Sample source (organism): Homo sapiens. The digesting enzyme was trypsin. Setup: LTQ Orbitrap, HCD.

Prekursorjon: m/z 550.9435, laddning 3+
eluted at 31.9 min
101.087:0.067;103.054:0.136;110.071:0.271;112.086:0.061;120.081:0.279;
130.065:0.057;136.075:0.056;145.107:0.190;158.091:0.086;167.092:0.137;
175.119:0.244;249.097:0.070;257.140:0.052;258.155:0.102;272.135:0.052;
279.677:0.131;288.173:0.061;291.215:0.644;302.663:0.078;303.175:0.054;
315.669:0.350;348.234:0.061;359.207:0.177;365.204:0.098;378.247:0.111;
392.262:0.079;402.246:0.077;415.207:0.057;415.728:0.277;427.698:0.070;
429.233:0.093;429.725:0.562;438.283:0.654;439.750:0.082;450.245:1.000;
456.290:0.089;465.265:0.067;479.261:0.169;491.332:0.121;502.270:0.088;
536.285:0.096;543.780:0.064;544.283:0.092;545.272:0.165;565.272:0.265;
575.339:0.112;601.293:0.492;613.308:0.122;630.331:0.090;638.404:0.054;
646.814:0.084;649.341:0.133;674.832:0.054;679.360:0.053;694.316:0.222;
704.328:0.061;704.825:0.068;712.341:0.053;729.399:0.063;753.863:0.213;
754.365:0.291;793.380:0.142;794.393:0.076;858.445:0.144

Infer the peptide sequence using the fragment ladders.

Precursor (3+) at m/z 550.9435: neutral mass 1649.809 Da.

y ions, from the C-terminus, starting at water plus a proton (19.018):
y1 175.119: +156.101 = R
y2 303.175: +128.056 = Q
y3 450.245: +147.070 = F
y4 565.272: +115.027 = D
y5 694.316: +129.044 = E
y6 793.380: +99.064 = V
Last y ion to whole peptide (MH+): 857.44 = an unresolved gap

The b series is read from the N-terminus and starts from a proton (1.007):
b2 359.207: +358.200 = a gap consistent with D + V, after taking off the terminal +144.10
b4 630.331: +271.124 = a gap consistent with D + R
b5 729.399: +99.068 = V
b6 858.445: +129.046 = E

What the steps support is [gap 358.200][gap 271.124]VEVEDFQR; they leave the rest open.

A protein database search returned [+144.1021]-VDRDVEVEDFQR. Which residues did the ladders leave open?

- [+144.1021]-VD: calculated 358.197, observed 358.200
- RD: calculated 271.128, observed 271.124
Calculated mass 1649.813 Da; observed 1649.809 Da.

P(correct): 99%
Interpreted peaks:
112.086: imm R-NH3
120.081: imm F
145.107: tag ion
158.091: y1-NH3
175.119: y1
258.155: b3++
272.135: DR internal
303.175: y2
315.669: b4++
359.207: b2
365.204: b5++
429.725: b6++
450.245: y3
479.261: b7++
543.780: b8++
545.272: precursor-NH3+++
565.272: y4
601.293: b9++
613.308: b4-NH3
630.331: b4
646.814: y10++
674.832: b10++
694.316: y5
704.328: y11++
704.825: y11++ isotope
729.399: b5
793.380: y6
858.445: b6